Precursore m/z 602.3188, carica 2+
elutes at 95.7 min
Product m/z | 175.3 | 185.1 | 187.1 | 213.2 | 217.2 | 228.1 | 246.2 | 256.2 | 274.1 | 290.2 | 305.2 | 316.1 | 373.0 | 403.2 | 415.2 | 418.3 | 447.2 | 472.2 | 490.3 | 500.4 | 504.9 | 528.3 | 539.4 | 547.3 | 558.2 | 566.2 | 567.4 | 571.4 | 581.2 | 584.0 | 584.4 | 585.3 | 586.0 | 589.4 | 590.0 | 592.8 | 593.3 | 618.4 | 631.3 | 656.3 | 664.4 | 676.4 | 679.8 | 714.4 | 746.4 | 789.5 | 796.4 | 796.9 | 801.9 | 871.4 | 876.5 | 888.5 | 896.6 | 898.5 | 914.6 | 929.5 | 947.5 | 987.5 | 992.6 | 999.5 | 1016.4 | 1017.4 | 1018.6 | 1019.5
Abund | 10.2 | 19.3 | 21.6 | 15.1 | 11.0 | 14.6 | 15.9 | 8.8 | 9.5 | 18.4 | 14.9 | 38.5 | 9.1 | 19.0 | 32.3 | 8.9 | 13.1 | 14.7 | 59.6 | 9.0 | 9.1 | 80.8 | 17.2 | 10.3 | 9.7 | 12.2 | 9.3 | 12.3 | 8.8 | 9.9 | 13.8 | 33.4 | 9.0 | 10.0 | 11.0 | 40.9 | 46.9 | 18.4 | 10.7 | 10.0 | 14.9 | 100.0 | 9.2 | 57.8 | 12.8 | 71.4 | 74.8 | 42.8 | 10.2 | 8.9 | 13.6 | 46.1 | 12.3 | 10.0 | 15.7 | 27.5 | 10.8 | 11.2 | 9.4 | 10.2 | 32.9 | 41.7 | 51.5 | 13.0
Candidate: TDVVLWSLDR (very high)
Mods: none; Formula: C54H86N14O17; Calculated mass: 1202.6295 Da; Precursor mass error: -5.4 ppm
Peak identities: y1 = 175.3, b2 = 217.2, y2 = 290.2, b3 = 316.1, y3 = 403.2, b4 = 415.2, y4 = 490.3, b5 = 528.3, precursor-H2O 2+ = 593.3, y5 = 676.4, b6 = 714.4, y6 = 789.5, y7 = 888.5, b8-H2O = 896.6, b8 = 914.6, y8 = 987.5

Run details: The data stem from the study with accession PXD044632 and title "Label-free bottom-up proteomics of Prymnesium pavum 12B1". Taxonomy: Prymnesium parvum. Conditions of this sample: strain: 12B1; material: lyophilized cell pellet; extract: tryptic peptides (urea/SDS lysate). Enzyme used for proteolysis: trypsin. For these measurements the instrument was Orbitrap Fusion and fragmentation was done by CID. Fragment m/z values are accurate only to about 0.5.